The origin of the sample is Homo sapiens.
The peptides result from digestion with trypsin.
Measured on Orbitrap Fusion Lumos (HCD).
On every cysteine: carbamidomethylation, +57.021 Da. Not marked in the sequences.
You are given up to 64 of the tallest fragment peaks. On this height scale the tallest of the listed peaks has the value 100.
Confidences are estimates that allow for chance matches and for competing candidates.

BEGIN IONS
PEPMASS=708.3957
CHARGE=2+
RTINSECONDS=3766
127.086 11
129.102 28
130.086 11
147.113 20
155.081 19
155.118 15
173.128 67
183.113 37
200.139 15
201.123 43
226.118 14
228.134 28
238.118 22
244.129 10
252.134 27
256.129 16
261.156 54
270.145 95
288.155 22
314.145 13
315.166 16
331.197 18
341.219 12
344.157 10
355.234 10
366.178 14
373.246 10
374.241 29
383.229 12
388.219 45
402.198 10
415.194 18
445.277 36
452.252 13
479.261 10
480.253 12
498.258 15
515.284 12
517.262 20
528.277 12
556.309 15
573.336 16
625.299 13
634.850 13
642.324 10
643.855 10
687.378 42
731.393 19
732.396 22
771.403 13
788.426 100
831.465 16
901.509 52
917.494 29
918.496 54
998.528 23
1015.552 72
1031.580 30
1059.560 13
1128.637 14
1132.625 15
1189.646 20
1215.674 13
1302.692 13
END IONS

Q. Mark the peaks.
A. y1-H2O (129.10) | y1-NH3 (130.09) | y1 (147.11) | a2 (173.13) | b2-H2O (183.11) | internal-LN-CO (200.14) | b2 (201.12) | internal-LN (228.13) | y2-NH3 (244.13) | y2 (261.16) | b3-H2O (270.15) | b3 (288.16) | internal-NQA (314.15) | internal-SLN (315.17) | internal-LNL (341.22) | internal-TNQ (344.16) | y3 (374.24) | b4-H2O (383.23) | internal-SSLN (402.20) | internal-TNQA (415.19) | y4 (445.28) | b5-NH3 (498.26) | b5 (515.28) | y5-NH3 (556.31) | y5 (573.34) | y6 (687.38) | y7-NH3 (771.40) | y7 (788.43) | y8 (901.51) | y9-NH3 (998.53) | y9 (1015.55) | y10 (1128.64) | y11 (1215.67) | y12 (1302.69)

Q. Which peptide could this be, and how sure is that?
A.
* LSSLNLTNQALNK | 0.99

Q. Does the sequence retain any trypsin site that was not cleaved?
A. It has none.

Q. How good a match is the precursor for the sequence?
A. Calc. m/z 708.3963, error -0.8 ppm.

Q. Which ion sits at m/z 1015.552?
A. m/z 1015.552 is due to y9, that is, the last 9 residues (NLTNQALNK), charge 1+.

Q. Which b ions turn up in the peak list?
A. b2, b3 and b5.